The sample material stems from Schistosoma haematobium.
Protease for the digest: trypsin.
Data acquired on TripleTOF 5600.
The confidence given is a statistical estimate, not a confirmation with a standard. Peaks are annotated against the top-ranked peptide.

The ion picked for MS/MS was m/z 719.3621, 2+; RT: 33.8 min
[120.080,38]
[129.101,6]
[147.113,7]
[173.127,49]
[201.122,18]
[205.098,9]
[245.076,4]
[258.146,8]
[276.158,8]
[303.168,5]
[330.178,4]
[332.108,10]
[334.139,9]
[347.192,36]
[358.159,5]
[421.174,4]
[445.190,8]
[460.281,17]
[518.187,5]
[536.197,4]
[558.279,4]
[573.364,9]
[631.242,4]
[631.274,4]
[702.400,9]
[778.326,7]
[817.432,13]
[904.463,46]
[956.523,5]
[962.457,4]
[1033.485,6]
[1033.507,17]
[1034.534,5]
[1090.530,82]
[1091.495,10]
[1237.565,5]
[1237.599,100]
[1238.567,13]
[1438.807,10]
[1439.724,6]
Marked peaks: 147.113 [y1], 276.158 [y2], 347.192 [y3], 460.281 [y4], 573.364 [y5], 702.400 [y6], 817.432 [y7], 904.463 [y8], 1033.507 [y9], 1090.530 [y10], 1237.599 [y11], 201.122 [b2], 129.101 [y1-H2O], 258.146 [y2-H2O], 330.178 [b3-H2O], 173.127 [a2], 205.098 [int. FG], 245.076 [int. DE], 332.108 [int. ESD], 334.139 [int. FGE], 358.159 [int. DEL], 421.174 [int. FGES], 445.190 [int. SDEL], 120.080 [immonium F]
Match: SIFGESDELIAEK
Confidence: secure
PTMs: none; Formula: C63H100N14O24; Error: +4.3 ppm; Cleavages seen: 11 of 12; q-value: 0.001; Precursor neutral mass: 1436.710 Da; Stretches of unproven order: S1-I2